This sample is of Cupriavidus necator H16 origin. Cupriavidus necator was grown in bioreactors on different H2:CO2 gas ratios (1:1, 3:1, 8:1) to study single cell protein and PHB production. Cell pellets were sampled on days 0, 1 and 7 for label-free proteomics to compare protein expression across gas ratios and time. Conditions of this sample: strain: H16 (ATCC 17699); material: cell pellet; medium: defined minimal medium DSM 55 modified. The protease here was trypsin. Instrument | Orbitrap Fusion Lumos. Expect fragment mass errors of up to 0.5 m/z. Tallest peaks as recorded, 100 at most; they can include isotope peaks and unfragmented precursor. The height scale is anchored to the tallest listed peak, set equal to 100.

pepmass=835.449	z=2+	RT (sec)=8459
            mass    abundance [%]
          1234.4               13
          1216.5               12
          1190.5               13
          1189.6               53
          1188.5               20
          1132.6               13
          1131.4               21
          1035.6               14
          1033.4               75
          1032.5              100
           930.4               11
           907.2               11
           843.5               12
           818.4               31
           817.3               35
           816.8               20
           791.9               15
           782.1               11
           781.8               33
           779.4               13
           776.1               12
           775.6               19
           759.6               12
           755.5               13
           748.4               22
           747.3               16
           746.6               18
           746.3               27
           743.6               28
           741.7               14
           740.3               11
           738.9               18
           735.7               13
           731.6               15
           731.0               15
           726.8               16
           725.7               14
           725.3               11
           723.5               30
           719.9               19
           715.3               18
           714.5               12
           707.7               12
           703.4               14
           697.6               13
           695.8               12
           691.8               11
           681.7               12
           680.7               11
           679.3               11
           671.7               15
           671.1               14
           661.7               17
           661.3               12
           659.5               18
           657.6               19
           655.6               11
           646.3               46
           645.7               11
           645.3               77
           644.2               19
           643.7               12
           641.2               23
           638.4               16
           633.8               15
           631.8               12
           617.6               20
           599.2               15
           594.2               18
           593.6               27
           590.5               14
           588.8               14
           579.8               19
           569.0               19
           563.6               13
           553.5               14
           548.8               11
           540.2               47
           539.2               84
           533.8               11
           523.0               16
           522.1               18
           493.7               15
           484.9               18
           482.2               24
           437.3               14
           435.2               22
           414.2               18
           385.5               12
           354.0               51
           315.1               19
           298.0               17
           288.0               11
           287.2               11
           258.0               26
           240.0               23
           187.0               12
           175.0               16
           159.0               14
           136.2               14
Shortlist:
1. [-17.0265]-QLEQGVSQATPLFLR: 0.99
Modifications: cyclisation to pyroglutamate on the N-terminus
Chemical formula: C75H120N20O23
Calculated monoisotopic mass: 1668.8835 Da
Intensity explained: 32%
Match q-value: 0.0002
Interpreted peaks: 1032.5 is y9, 539.2 is b5, 645.3 is y5, 1033.4 is y9 M+1, 354.0 is b3, 817.3 is y7, 723.5 is y13++, 746.3 is y6, 482.2 is b4, 435.2 is y3, 1131.4 is y10, 1188.5 is y11, 522.1 is b5-NH3, 175.0 is y1, 638.4 is b6, 1132.6 is y10 M+1, 288.0 is y2, 725.3 is b7